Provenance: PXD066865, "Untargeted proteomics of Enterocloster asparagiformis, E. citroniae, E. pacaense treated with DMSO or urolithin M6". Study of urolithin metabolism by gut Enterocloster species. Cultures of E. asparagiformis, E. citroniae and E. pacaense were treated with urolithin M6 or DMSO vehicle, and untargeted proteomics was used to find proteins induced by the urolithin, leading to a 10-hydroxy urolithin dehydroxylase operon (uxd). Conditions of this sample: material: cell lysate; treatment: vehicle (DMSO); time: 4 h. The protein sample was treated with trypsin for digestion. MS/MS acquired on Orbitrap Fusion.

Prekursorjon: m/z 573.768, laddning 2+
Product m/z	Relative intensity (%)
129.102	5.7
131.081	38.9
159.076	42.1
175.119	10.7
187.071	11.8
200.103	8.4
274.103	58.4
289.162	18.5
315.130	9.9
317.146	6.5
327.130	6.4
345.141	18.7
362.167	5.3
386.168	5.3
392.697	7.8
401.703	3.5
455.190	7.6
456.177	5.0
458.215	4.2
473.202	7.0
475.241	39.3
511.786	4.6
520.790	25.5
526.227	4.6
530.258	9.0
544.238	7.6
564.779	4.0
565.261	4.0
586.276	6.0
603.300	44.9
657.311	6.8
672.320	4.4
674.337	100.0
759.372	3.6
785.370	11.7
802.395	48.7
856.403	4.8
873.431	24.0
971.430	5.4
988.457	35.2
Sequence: SADAQAQWNR, probability 99%
PTMs: none
Formula: C47H71N17O17
Bond coverage: 9 of 9
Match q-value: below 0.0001
Protein's organism: [Clostridium] asparagiforme
Residues whose order the peaks leave open: none
What each peak is:
131.081 → a2
159.076 → b2
175.119 → y1
187.071 → AD internal
200.103 → AQ internal
274.103 → b3
289.162 → y2
315.130 → DAQ internal
317.146 → a4
327.130 → b4-18
345.141 → b4
386.168 → ADAQ internal
401.703 → y6(2+)
455.190 → b5-18
456.177 → b5-17
458.215 → y3-17
473.202 → b5
475.241 → y3
526.227 → b6-18
530.258 → y9(2+)
544.238 → b6
586.276 → y4-17
603.300 → y4
657.311 → y5-17
674.337 → y5
785.370 → y6-17
802.395 → y6
856.403 → y7-17
873.431 → y7
971.430 → y8-17
988.457 → y8